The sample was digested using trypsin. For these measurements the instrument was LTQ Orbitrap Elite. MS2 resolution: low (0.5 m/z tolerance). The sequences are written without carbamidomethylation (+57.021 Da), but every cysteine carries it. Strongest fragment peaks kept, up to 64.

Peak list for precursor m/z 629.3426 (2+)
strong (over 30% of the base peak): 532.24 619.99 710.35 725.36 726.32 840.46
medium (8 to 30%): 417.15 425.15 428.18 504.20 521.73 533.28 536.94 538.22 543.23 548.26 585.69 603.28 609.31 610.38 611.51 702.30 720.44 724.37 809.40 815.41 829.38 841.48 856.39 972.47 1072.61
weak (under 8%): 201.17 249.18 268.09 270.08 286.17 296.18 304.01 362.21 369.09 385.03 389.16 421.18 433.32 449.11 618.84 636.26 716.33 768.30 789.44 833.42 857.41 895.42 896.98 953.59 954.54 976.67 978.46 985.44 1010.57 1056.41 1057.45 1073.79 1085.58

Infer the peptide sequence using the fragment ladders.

The uncharged mass of the precursor at m/z 629.3426 (2+) is 1256.671 Da.

The y-ion series, read from the C-terminus, with a start of 19.018 (water plus a proton):
y2 296.18: +277.16 = a gap consistent with N + Y
y3 425.15: +128.97 = E
y4 538.22: +113.07 = L/I
y5 609.31: +71.09 = A
y6 710.35: +101.04 = T
y7 809.40: +99.05 = V
y8 972.47: +163.07 = Y
y9 1085.58: +113.11 = L/I
What is left from the last y ion to MH+: 172.10 = a gap consistent with A + T, or D + G

b series, N-terminal end first, starting from the mass of a proton (1.007):
b(n) 286.17: +285.16 = a gap consistent with E + R, or V + W
b(n) 449.11: +162.94 = Y
b(n) 548.26: +99.15 = V
b(n) 720.44: +172.18 = a gap consistent with A + T, or D + G
b(n) 833.42: +112.98 = L/I
Remaining mass between the last b ion and MH+ - H2O: 406.25 = a gap of unknown composition

What the steps support is {172.10}LYVTALE{277.16}; they leave the rest open. Read L as L or I.

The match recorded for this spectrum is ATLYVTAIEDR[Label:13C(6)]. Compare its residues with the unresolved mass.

172.10: AT, 172.085 by calculation
277.16: DR[Label:13C(6)], 277.148 by calculation
The whole peptide comes to 1256.671 Da, against 1256.671 measured.

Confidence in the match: very strong
Fragment matches: precursor-H2O++ at 619.99, y6 at 710.35, y7 at 809.40, y5 at 609.31, y4 at 538.22, b5 at 548.26, y8 at 972.47, y9++ at 543.23, b7 at 720.44, y3 at 425.15, b8-H2O at 815.41, b7-H2O at 702.30, y5 M+1 at 610.38, b4 at 449.11, y9 at 1085.58, b3-H2O at 268.09, b8 at 833.42, a4 at 421.18, y8-H2O at 954.54, y2 at 296.18, b3 at 286.17